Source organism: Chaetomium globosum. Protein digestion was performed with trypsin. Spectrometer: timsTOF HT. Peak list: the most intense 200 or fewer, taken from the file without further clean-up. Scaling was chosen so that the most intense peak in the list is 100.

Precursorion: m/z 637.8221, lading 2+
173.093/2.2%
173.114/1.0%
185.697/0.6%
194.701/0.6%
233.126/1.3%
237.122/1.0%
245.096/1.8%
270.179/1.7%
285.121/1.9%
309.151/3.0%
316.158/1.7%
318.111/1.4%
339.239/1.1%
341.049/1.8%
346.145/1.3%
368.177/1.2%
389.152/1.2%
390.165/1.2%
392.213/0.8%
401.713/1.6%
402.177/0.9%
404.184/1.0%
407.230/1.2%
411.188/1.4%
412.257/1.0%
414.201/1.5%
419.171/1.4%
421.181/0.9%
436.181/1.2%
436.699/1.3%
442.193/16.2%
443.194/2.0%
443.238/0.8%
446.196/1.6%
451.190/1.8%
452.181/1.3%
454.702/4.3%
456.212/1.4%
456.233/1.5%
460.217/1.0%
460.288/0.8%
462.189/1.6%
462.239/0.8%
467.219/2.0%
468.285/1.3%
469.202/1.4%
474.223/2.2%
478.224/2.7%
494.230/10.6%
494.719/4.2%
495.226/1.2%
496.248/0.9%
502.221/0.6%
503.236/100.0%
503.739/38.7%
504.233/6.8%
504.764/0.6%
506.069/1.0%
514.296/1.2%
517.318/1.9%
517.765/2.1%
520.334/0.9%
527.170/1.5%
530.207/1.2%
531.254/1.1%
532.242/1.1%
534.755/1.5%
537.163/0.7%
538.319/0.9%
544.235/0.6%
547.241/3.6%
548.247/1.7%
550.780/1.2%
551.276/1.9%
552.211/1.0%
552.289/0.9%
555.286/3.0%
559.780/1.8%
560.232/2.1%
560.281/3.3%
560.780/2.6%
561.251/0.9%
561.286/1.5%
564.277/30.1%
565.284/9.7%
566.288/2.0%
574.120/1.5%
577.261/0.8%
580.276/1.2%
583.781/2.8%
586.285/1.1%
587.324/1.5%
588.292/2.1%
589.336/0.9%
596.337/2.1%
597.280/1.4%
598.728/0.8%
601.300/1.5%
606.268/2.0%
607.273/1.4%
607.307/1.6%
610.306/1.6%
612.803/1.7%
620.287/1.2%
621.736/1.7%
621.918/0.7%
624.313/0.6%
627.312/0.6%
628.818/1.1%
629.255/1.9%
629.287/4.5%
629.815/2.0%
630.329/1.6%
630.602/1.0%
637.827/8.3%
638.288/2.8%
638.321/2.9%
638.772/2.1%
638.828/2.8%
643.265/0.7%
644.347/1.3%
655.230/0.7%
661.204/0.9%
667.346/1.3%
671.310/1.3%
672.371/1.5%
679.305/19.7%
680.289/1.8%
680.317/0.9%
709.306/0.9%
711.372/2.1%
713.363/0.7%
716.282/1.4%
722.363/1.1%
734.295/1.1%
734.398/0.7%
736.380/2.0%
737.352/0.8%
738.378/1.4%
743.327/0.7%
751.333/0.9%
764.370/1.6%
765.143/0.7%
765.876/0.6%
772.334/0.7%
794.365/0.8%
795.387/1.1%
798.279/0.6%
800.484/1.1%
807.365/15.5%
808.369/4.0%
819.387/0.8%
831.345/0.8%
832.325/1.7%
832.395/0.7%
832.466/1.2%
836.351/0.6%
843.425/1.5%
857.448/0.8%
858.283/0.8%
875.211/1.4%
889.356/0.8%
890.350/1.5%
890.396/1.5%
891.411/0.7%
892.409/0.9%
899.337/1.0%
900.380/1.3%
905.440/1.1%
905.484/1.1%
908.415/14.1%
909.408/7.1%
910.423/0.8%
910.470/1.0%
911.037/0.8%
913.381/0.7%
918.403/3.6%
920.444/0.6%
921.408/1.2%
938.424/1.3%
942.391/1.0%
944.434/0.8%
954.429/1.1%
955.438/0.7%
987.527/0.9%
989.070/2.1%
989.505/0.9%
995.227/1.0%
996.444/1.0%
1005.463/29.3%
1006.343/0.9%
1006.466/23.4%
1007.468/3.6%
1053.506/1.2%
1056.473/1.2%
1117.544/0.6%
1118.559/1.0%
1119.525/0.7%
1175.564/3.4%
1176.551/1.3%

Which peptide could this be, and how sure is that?
VGLPTQDPYER 99%

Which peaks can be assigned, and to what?
467.219	y3
564.277	y4
679.305	y5
807.365	y6
404.184	y6(2+)
908.415	y7
454.702	y7(2+)
1005.463	y8
503.236	y8(2+)
1118.559	y9
559.780	y9(2+)
1175.564	y10
588.292	y10(2+)
270.179	b3
468.285	b5
596.337	b6
711.372	b7
547.241	y4-NH3
890.396	y7-H2O
446.196	y7-NH3(2+)
494.230	y8-H2O(2+)
494.719	y8-NH3(2+)
550.780	y9-H2O(2+)
628.818	p-H2O(2+)
637.827	p(2+)
390.165	internal-PYE
442.193	internal-PTQD
443.194	internal-PTQD iso1
503.739	y8(2+) iso1
548.247	y4-NH3 iso1
565.284	y4 iso1
566.288	y4 iso2
808.369	y6 iso1
1006.466	y8 iso1
1007.468	y8 iso2

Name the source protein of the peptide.
Uncharacterized protein (CHGG_10891, Q2GMB3), residues 44 to 54.